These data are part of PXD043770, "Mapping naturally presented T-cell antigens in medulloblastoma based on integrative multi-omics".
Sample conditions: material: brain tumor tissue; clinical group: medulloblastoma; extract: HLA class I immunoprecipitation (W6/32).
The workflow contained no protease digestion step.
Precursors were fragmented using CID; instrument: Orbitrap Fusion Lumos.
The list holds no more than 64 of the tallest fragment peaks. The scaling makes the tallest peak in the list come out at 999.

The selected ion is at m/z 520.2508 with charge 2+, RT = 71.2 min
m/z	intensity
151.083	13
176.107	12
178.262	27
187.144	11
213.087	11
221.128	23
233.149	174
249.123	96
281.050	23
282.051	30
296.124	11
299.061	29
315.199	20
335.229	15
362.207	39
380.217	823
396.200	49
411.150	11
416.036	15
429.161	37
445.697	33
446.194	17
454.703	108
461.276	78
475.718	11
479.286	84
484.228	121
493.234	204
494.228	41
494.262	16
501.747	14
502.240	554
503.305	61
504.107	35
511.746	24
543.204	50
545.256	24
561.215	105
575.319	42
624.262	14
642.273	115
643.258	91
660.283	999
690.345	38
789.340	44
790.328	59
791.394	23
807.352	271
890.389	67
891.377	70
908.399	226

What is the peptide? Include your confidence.
ETTDNVFTL 0.99

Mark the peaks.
{"213.09": "b2-H2O", "221.13": "internal FT-CO", "233.15": "y2", "249.12": "internal FT", "362.21": "y3-H2O", "380.22": "y3", "429.16": "b4-H2O", "461.28": "y4-H2O", "479.29": "y4", "543.20": "b5-H2O", "561.22": "b5", "575.32": "y5-H2O", "642.27": "b6-H2O", "643.26": "b6-NH3", "660.28": "b6", "690.35": "y6-H2O", "789.34": "b7-H2O", "790.33": "b7-NH3", "791.39": "y7-H2O", "807.35": "b7", "890.39": "b8-H2O", "891.38": "b8-NH3", "908.40": "b8"}

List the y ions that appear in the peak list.
y2, y3 and y4.